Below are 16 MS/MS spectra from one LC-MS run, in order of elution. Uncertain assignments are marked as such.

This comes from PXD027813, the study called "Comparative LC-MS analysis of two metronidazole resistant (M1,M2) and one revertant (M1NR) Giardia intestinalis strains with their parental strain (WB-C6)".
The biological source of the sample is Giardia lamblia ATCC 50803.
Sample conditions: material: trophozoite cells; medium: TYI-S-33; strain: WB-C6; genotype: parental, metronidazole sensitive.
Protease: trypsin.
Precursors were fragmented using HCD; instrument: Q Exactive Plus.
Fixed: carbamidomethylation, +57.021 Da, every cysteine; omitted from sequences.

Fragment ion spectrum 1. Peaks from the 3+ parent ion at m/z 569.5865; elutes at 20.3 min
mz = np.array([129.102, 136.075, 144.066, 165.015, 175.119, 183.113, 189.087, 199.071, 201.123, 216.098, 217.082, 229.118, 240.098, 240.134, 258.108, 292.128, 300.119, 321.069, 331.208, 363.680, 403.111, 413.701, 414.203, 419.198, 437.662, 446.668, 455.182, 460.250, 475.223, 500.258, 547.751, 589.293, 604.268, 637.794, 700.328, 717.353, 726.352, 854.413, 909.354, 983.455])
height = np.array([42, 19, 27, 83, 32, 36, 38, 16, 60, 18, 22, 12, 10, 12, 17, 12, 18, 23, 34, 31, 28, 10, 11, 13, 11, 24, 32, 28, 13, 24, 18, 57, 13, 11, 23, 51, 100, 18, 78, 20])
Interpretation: DTTNYQEQPESHTR selected as M+1
Estimated confidence: confident, 99%
Theoretical neutral mass: 1704.7340 Da | Protein's organism: Giardia intestinalis | Neutral mass: 1705.738 Da (M+1 peak)
Assigned peaks: {"136.075": "imm(Y)", "175.119": "y1", "189.087": "a2", "199.071": "b2-18", "217.082": "b2", "300.119": "b3-18", "363.680": "y6^2", "419.198": "y7-17^2", "500.258": "y4", "547.751": "y9-17^2", "637.794": "y10^2", "726.352": "y6", "854.413": "y7", "983.455": "y8"}

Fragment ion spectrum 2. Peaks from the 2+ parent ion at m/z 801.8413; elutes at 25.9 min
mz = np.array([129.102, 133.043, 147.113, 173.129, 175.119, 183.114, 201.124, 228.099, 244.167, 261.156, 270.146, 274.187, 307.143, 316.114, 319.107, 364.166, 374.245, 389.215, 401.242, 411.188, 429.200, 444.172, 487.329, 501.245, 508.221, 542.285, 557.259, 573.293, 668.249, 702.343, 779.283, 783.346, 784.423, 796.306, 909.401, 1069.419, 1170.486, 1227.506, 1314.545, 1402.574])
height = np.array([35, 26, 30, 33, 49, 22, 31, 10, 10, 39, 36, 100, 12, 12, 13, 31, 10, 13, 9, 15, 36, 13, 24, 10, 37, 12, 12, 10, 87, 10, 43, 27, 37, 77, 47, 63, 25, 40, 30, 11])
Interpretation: LSSSGTCIQCGSGCK selected as M+1
Estimated confidence: confident, 99%
Theoretical neutral mass: 1600.6644 Da | Protein's organism: Giardia intestinalis | Neutral mass: 1601.668 Da (M+1 peak)
Assigned peaks: {"129.102": "y1-18", "133.043": "imm(C(cam))", "147.113": "y1", "173.129": "a2", "183.114": "b2-18", "201.124": "b2", "270.146": "b3-18", "307.143": "y2", "319.107": "GTC internal", "364.166": "y3", "508.221": "y5", "668.249": "y6", "779.283": "y7-17", "796.306": "y7", "909.401": "y8", "1069.419": "y9", "1170.486": "y10", "1227.506": "y11", "1314.545": "y12"}

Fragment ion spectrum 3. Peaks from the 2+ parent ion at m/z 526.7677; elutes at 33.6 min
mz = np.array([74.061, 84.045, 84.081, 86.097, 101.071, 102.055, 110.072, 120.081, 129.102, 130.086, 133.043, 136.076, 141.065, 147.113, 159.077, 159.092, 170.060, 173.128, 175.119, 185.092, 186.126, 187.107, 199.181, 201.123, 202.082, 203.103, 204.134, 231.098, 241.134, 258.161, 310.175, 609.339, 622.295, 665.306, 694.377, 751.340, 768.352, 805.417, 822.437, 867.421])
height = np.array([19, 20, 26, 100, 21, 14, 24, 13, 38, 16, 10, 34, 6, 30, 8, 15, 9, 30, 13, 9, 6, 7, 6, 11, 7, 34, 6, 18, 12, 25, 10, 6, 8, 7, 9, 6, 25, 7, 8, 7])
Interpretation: TEQSEAFIK
Estimated confidence: likely, 70%
Neutral mass: 1051.521 Da
Assigned peaks: {"74.061": "a1", "84.045": "imm(E-18)", "84.081": "imm(K-17)", "86.097": "imm(L/I)", "101.071": "imm(Q)", "102.055": "imm(E)", "120.081": "imm(F)", "129.102": "y1-18", "130.086": "y1-17", "147.113": "y1", "203.103": "a2", "231.098": "b2", "694.377": "y6", "805.417": "y7-17", "822.437": "y7"}

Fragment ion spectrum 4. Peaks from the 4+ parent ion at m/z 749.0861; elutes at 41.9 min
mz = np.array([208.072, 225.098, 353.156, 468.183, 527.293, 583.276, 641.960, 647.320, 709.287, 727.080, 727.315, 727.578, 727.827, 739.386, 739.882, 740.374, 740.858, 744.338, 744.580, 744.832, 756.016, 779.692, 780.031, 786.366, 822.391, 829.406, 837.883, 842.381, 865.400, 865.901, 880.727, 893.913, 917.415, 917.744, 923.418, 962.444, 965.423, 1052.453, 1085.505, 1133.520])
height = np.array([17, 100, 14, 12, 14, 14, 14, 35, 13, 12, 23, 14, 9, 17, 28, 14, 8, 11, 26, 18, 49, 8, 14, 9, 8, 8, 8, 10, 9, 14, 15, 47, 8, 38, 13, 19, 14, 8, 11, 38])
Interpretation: SHQDSTAPGSTHGSAYDGNEFYRPPTGR selected as M+1
Estimated confidence: probable, 90%
Theoretical neutral mass: 2991.3132 Da | Protein's organism: Giardia intestinalis | Neutral mass: 2992.315 Da (M+1 peak)
Assigned peaks: {"225.098": "b2", "353.156": "b3", "468.183": "b4", "527.293": "y5", "641.960": "y17^3", "647.320": "y11^2", "709.287": "b7-18", "727.080": "y27^4", "744.338": "parent-18^4", "744.580": "parent-17^4", "744.832": "parent-17^4 13C", "756.016": "y21^3", "779.692": "y22^3", "780.031": "y22^3 13C", "786.366": "y13^2", "842.381": "y24^3", "865.400": "y15^2", "865.901": "y15^2 13C", "880.727": "y25^3", "893.913": "y16^2", "923.418": "y26^3", "962.444": "y17^2", "1133.520": "y21^2"}

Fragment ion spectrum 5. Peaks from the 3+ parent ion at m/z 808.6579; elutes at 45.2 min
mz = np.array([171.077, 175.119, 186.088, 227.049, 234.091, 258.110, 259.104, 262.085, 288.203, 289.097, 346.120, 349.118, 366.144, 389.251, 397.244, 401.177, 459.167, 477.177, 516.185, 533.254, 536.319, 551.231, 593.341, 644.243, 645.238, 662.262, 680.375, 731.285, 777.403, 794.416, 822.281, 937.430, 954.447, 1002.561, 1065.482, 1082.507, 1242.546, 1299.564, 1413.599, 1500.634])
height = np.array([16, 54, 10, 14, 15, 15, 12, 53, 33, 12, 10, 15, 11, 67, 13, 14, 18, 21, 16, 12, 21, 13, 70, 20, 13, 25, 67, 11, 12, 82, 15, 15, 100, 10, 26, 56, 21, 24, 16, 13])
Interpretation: TCSGAGQCTSNGCQCNSGFTLR selected as M+1
Estimated confidence: confident, 99%
Theoretical neutral mass: 2421.9518 Da | Protein's organism: Giardia intestinalis | Neutral mass: 2422.952 Da (M+1 peak)
Assigned peaks: {"175.119": "y1", "186.088": "GQ internal", "234.091": "a2", "259.104": "SNG internal", "262.085": "b2", "288.203": "y2", "289.097": "QC internal", "346.120": "GQC internal", "349.118": "b3", "389.251": "y3", "459.167": "b5-18", "477.177": "b5", "516.185": "b6-18", "536.319": "y4", "593.341": "y5", "644.243": "b7-18", "662.262": "b7", "680.375": "y6", "794.416": "y7", "822.281": "b8", "954.447": "y8", "1065.482": "y9-17", "1082.507": "y9", "1242.546": "y10", "1299.564": "y11", "1413.599": "y12", "1500.634": "y13"}

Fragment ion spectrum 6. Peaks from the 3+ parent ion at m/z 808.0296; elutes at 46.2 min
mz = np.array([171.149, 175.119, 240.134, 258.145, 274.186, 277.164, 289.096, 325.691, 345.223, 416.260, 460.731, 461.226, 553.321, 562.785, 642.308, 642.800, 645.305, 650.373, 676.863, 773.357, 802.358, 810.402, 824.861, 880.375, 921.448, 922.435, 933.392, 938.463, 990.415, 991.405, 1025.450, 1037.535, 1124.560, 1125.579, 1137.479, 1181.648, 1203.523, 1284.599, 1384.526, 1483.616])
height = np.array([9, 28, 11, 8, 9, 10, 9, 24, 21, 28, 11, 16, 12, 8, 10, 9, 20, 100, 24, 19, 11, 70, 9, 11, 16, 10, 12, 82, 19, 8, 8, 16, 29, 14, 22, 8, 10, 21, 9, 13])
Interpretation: KENCIQCGFCSVQCPHAAVR selected as M+1
Estimated confidence: confident, 99%
Theoretical neutral mass: 2420.0606 Da | Protein's organism: Giardia intestinalis | Neutral mass: 2421.067 Da (M+1 peak)
Assigned peaks: {"175.119": "y1", "240.134": "b2-18", "258.145": "b2", "274.186": "y2", "277.164": "y5^2", "289.096": "QC internal", "325.691": "y6^2", "345.223": "y3", "416.260": "y4", "461.226": "y8-17^2", "553.321": "y5", "562.785": "y10^2", "642.800": "y11^2", "645.305": "b5", "650.373": "y6", "773.357": "b6", "810.402": "y7", "824.861": "y14^2", "880.375": "y15-17^2", "921.448": "y8-17", "933.392": "b7", "938.463": "y8", "990.415": "b8", "1025.450": "y17^2", "1037.535": "y9", "1124.560": "y10", "1137.479": "b9", "1284.599": "y11", "1483.616": "b12"}

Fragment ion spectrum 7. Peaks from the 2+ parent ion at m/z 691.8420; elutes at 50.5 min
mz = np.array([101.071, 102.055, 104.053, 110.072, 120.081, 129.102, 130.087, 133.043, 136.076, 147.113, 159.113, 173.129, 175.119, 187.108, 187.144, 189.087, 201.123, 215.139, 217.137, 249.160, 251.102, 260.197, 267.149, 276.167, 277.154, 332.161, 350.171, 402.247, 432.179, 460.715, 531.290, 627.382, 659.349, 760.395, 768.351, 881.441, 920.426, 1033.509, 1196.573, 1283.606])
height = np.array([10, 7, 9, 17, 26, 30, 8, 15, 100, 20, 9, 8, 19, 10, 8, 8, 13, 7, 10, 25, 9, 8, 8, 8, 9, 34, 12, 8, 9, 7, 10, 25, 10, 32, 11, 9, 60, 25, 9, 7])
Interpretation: VSYLCTQENLR
Estimated confidence: confident, 99%
Theoretical neutral mass: 1381.6660 Da | Protein's organism: Giardia intestinalis | Neutral mass: 1381.669 Da
Assigned peaks: {"101.071": "imm(Q)", "102.055": "imm(E)", "133.043": "imm(C(cam))", "136.076": "imm(Y)", "159.113": "a2", "175.119": "y1", "187.108": "b2", "249.160": "YL-28 internal", "251.102": "SY internal", "277.154": "YL internal", "332.161": "b3-18", "350.171": "b3", "402.247": "y3", "460.715": "y7^2", "531.290": "y4", "659.349": "y5", "760.395": "y6", "920.426": "y7", "1033.509": "y8", "1196.573": "y9", "1283.606": "y10"}

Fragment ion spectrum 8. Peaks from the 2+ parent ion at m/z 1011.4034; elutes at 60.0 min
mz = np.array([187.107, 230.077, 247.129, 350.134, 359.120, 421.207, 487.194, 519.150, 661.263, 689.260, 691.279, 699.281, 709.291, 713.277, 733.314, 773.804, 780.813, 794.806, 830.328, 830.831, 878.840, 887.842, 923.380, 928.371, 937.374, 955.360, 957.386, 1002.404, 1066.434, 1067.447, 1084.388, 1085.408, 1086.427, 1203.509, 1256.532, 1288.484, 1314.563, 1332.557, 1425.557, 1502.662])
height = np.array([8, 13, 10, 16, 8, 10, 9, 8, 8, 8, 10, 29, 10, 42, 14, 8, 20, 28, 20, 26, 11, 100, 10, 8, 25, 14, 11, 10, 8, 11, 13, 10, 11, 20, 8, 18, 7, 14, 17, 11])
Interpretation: GGDECGIEHEGFHYADVE selected as M+1
Estimated confidence: confident, 99%
Theoretical neutral mass: 2019.7905 Da | Protein's organism: Giardia intestinalis | Neutral mass: 2020.792 Da (M+1 peak)
Assigned peaks: {"230.077": "b3", "247.129": "y2", "350.134": "YAD internal", "359.120": "b4", "487.194": "HYAD internal", "519.150": "b5", "661.263": "a7", "689.260": "b7", "713.277": "b13^2", "733.314": "y6", "794.806": "b14^2", "830.328": "b15^2", "830.831": "b15^2 13C", "878.840": "b16-18^2", "887.842": "b16^2", "928.371": "b17-18^2", "937.374": "b17^2", "955.360": "b9", "1002.404": "parent-17^2", "1066.434": "y9", "1067.447": "y9 13C", "1084.388": "b10", "1203.509": "y10", "1288.484": "b12", "1332.557": "y11", "1425.557": "b13", "1502.662": "y13"}

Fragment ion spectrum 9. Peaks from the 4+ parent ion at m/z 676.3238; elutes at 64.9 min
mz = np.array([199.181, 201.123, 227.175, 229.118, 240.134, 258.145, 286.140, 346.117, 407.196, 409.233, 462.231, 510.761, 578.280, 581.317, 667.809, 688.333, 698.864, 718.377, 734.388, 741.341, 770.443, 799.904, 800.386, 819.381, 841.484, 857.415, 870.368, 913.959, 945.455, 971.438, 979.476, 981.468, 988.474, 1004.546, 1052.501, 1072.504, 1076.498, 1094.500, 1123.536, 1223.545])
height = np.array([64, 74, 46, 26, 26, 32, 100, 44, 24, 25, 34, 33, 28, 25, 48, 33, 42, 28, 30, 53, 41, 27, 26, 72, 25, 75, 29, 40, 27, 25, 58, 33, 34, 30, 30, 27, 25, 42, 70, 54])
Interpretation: AVDICGQMIDMAGAGHTAAIHTAPHR selected as M+1
Estimated confidence: probable, 90%
Theoretical neutral mass: 2700.2683 Da | Protein's organism: Giardia intestinalis | Neutral mass: 2701.266 Da (M+1 peak)
Assigned peaks: {"240.134": "y6^3", "258.145": "a3", "286.140": "b3", "346.117": "CGQ internal", "409.233": "y3", "581.317": "y5", "698.864": "y14^2", "718.377": "y6", "734.388": "y15^2", "741.341": "b22^3", "799.904": "y16^2", "857.415": "y17^2", "913.959": "y18^2", "971.438": "b9-17", "979.476": "y19^2", "988.474": "b9"}

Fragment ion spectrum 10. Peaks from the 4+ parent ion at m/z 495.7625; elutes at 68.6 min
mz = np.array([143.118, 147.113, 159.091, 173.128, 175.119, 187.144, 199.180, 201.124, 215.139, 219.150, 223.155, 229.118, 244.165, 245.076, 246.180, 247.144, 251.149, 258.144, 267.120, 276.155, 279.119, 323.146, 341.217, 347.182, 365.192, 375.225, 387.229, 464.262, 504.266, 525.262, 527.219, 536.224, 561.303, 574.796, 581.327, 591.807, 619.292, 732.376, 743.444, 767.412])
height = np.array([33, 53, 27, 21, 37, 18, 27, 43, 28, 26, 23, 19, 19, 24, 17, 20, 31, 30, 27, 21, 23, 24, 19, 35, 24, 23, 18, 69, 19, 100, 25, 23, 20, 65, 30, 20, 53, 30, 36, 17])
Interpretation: HINVLGYHDVVIDEVEK selected as M+1
Estimated confidence: confident, 99%
Theoretical neutral mass: 1978.0160 Da | Protein's organism: Giardia intestinalis | Neutral mass: 1979.021 Da (M+1 peak)
Assigned peaks: {"147.113": "y1", "201.124": "ID-28 internal", "223.155": "a2", "229.118": "ID internal", "245.076": "DE internal", "251.149": "b2", "258.144": "y2-18", "276.155": "y2", "347.182": "b3-18", "365.192": "b3", "375.225": "y3", "464.262": "b4", "504.266": "y4", "525.262": "b9^2", "574.796": "b10^2", "591.807": "y10^2", "619.292": "y5", "732.376": "y6"}

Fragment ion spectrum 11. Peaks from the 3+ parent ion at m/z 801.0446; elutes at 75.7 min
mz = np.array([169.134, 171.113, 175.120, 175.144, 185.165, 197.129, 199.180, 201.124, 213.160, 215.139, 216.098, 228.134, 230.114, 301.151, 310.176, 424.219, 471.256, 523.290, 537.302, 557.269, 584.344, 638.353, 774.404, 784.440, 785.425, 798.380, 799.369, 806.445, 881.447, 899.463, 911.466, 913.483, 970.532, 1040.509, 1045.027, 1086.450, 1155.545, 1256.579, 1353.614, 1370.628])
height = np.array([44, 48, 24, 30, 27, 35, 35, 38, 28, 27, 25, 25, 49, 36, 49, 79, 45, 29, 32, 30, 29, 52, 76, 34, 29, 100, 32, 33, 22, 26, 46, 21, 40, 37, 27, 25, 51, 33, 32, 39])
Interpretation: AVTQALGGNSMNTDELCTLNYK selected as M+1
Estimated confidence: confident, 99%
Theoretical neutral mass: 2399.1097 Da | Protein's organism: Giardia intestinalis | Neutral mass: 2400.112 Da (M+1 peak)
Assigned peaks: {"171.113": "b2", "197.129": "TL-18 internal", "201.124": "VT internal", "215.139": "TL internal", "216.098": "NT internal", "228.134": "LN internal", "230.114": "TQ internal", "301.151": "TQA internal", "310.176": "y2", "424.219": "y3", "471.256": "b5", "537.302": "y4", "584.344": "b6", "638.353": "y5", "798.380": "y6", "881.447": "b10-18", "899.463": "b10", "911.466": "y7", "1040.509": "y8", "1155.545": "y9", "1256.579": "y10", "1370.628": "y11"}

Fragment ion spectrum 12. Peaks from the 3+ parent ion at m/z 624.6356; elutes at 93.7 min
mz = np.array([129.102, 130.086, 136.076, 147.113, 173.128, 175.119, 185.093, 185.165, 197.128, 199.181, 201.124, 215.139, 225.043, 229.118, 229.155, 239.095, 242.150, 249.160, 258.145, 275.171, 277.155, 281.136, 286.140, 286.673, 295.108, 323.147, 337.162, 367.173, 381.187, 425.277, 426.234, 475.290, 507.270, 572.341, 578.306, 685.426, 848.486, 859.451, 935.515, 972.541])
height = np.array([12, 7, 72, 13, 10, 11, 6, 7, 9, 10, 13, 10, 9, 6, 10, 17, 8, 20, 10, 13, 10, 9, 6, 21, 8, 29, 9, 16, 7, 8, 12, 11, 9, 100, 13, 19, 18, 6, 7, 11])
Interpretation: GALGDEMDFSYLPSIQK selected as M+1
Estimated confidence: confident, 99%
Theoretical neutral mass: 1869.8819 Da | Protein's organism: Giardia intestinalis | Neutral mass: 1870.885 Da (M+1 peak)
Assigned peaks: {"129.102": "y1-18", "130.086": "y1-17", "136.076": "imm(Y)", "147.113": "y1", "173.128": "SI-28 internal", "185.093": "PS internal", "201.124": "SI internal", "242.150": "b3", "249.160": "YL-28 internal", "258.145": "y2-17", "275.171": "y2", "277.155": "YL internal", "286.140": "LGD internal", "286.673": "y5^2", "426.234": "PSIQ internal", "475.290": "y4", "572.341": "y5", "685.426": "y6", "848.486": "y7", "935.515": "y8"}

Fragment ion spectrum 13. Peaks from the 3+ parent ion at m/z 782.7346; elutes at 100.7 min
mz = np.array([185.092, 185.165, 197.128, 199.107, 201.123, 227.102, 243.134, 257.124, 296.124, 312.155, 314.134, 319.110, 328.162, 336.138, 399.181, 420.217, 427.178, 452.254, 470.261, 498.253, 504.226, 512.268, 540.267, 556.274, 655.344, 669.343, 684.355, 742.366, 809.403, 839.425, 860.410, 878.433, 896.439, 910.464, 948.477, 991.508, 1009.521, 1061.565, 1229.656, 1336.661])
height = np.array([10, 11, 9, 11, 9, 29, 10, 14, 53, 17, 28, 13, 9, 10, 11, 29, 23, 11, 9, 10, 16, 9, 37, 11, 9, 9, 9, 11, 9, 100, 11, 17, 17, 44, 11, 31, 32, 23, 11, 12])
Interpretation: DPVDLPATSLPESIAPSVDLATH selected as M+1
Estimated confidence: confident, 99%
Theoretical neutral mass: 2344.1798 Da | Protein's organism: Giardia intestinalis | Neutral mass: 2345.182 Da (M+1 peak)
Assigned peaks: {"185.092": "a2", "197.128": "PV internal", "199.107": "PE-28 internal", "201.123": "SL internal", "227.102": "PE internal", "257.124": "y2", "296.124": "PES-18 internal", "312.155": "b3", "314.134": "PES internal", "328.162": "y3", "420.217": "y8^2", "427.178": "b4", "470.261": "PATSL internal", "498.253": "PESIA internal", "512.268": "a5", "540.267": "b5", "556.274": "y5", "655.344": "y6", "742.366": "y7", "809.403": "b8", "839.425": "y8", "878.433": "b9-18", "896.439": "b9", "910.464": "y9", "991.508": "b10-18", "1009.521": "b10", "1336.661": "y13"}

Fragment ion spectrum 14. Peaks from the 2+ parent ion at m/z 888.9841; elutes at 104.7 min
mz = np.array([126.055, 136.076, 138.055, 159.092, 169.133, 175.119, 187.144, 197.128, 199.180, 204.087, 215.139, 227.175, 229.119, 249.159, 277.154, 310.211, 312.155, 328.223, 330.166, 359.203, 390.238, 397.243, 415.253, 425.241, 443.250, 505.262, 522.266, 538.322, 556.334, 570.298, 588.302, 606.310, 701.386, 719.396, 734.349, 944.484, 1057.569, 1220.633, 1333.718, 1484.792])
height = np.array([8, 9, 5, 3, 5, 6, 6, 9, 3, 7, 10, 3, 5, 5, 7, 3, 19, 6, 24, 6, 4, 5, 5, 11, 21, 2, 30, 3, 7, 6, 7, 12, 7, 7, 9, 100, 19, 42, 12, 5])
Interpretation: LDTLIYIPLPDYPSR selected as M+1
Estimated confidence: confident, 99%
Theoretical neutral mass: 1774.9505 Da | Protein's organism: Giardia intestinalis | Neutral mass: 1775.954 Da (M+1 peak)
Assigned peaks: {"136.076": "imm(Y)", "175.119": "y1", "187.144": "TL-28 internal", "197.128": "TL-18 internal", "199.180": "LI-28 internal", "215.139": "TL internal", "227.175": "LI internal", "229.119": "b2", "249.159": "IY-28 internal", "277.154": "IY internal", "310.211": "TLI-18 internal", "312.155": "b3-18", "328.223": "TLI internal", "330.166": "b3", "359.203": "y3", "390.238": "LIY internal", "415.253": "a4", "425.241": "b4-18", "443.250": "b4", "522.266": "y4", "538.322": "b5-18", "556.334": "b5", "701.386": "b6-18", "719.396": "b6", "734.349": "y6", "944.484": "y8", "1057.569": "y9", "1220.633": "y10", "1333.718": "y11"}

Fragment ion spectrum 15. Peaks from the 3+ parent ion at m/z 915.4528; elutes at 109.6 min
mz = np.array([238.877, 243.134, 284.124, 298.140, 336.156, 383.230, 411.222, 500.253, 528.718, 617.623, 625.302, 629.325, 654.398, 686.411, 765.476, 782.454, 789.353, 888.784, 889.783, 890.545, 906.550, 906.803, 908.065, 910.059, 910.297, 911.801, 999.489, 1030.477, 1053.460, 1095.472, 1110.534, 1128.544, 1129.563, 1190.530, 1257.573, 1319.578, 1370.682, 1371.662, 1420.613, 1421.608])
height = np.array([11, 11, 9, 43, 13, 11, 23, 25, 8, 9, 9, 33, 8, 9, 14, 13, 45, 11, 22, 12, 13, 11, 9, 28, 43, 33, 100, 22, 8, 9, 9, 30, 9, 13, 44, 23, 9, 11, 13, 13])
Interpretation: TSFLTSLNPEGNLLEEPICPDELR
Estimated confidence: probable, 90%
Theoretical neutral mass: 2743.3375 Da | Protein's organism: Giardia intestinalis | Neutral mass: 2743.337 Da
Assigned peaks: {"243.134": "LE internal", "284.124": "PEG internal", "336.156": "b3", "500.253": "y8^2", "629.325": "y5", "789.353": "y6", "999.489": "y8", "1110.534": "y9-18", "1128.544": "y9", "1129.563": "b11-18", "1257.573": "y10", "1370.682": "y11"}

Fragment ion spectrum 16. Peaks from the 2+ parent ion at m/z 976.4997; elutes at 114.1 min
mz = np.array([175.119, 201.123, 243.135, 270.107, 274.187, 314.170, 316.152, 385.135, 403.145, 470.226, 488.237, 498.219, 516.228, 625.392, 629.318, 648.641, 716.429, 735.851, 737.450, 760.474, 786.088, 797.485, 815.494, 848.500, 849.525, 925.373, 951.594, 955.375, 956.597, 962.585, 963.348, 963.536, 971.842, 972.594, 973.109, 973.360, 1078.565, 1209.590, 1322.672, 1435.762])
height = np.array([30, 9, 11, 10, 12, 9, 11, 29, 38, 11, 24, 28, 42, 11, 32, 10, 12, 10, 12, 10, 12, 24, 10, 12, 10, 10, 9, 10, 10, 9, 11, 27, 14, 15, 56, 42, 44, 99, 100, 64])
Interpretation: EASDIIIMDDNFLSIVR selected as M+1
Estimated confidence: confident, 99%
Theoretical neutral mass: 1949.9768 Da | Protein's organism: Giardia intestinalis | Neutral mass: 1950.985 Da (M+1 peak)
Assigned peaks: {"175.119": "y1", "201.123": "LS internal", "270.107": "b3-18", "274.187": "y2", "316.152": "SDI internal", "385.135": "b4-18", "403.145": "b4", "488.237": "a5", "498.219": "b5-18", "516.228": "b5", "629.318": "b6", "848.500": "y7", "963.536": "y8", "1078.565": "y9", "1209.590": "y10", "1322.672": "y11", "1435.762": "y12"}